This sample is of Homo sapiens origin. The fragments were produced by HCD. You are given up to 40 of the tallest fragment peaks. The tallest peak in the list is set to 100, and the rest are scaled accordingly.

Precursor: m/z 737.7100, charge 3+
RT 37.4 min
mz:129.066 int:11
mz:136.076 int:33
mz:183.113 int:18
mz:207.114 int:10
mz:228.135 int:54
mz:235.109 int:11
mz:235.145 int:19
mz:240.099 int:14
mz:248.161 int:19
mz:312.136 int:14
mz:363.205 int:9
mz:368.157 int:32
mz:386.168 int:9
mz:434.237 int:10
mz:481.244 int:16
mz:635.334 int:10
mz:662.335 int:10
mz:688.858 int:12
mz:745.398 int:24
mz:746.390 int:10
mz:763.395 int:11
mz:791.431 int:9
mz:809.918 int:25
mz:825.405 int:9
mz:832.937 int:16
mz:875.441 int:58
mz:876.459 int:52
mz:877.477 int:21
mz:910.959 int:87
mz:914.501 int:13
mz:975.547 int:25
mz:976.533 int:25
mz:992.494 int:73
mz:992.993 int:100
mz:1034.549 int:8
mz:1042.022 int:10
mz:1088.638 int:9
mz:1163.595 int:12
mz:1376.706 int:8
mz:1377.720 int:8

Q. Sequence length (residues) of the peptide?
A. It has 20 residues.

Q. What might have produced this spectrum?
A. GAVYAMEINVEKDKQTGETK
Reliability: confident, 99%

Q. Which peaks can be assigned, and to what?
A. b2 at 129.066, imm Y at 136.076, internal YA-28 at 207.114, b3 at 228.135, internal YA at 235.109, y2 at 248.161, y12^2+ at 688.858, y13^2+ at 745.398, y7 at 791.431, y14^2+ at 809.918, y15^2+ at 875.441, y16^2+ at 910.959, y17^2+ at 992.494, y17^2+ isotope at 992.993, y9 at 1034.549, y18^2+ at 1042.022, y10 at 1163.595, y12 at 1376.706, y12 isotope at 1377.720

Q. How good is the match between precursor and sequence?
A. A theoretical m/z of 737.7036 puts the error at +8.7 ppm.

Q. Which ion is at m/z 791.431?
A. The ion at m/z 791.431 is y7, corresponding to the last 7 residues (KQTGETK), charge 1+.

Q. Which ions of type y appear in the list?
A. y2, y7, y9, y10, y12, y13, y14, y15, y16, y17 and y18.

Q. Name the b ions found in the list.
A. b2 and b3.